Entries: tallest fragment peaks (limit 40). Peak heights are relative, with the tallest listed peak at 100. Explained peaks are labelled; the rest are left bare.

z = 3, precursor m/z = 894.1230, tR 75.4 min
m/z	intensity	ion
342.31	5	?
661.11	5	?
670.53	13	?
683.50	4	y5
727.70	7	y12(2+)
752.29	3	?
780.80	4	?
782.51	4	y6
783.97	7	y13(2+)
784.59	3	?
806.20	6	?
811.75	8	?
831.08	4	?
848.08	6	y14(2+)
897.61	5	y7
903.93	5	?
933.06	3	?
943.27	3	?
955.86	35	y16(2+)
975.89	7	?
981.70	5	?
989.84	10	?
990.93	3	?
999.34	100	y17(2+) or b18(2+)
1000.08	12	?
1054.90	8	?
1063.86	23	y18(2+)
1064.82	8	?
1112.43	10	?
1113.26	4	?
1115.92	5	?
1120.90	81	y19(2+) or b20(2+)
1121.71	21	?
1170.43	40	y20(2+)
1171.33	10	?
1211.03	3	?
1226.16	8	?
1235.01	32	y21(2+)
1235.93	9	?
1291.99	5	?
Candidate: VLEVNESSQQIDLSIKDVNEHQR
Estimated probability: 0.99
Modifications: none; Intensity explained: 64%; Backbone bonds with an ion: 10 of 22; From protein: Translation initiation factor 2 subunit alpha (eif2a, A0A558G7Y3); Protein positions: 66-88; Observed mass: 2679.347 Da; Order not fixed by the main ion series: V1-L2, V4-N5, E6-S7, S8-Q9, D12-K16, N19-R23

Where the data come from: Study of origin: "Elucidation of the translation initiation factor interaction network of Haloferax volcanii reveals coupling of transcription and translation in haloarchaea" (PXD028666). Sample: Haloferax volcanii. The sample: material: cytoplasmic extract, nickel affinity eluate; extract: His6-tag co-affinity isolation, tryptic digest. The sample was digested using trypsin. Spectra from LTQ Orbitrap Velos, fragmentation method CID. Low-resolution MS/MS; allow 0.5 m/z on fragment masses.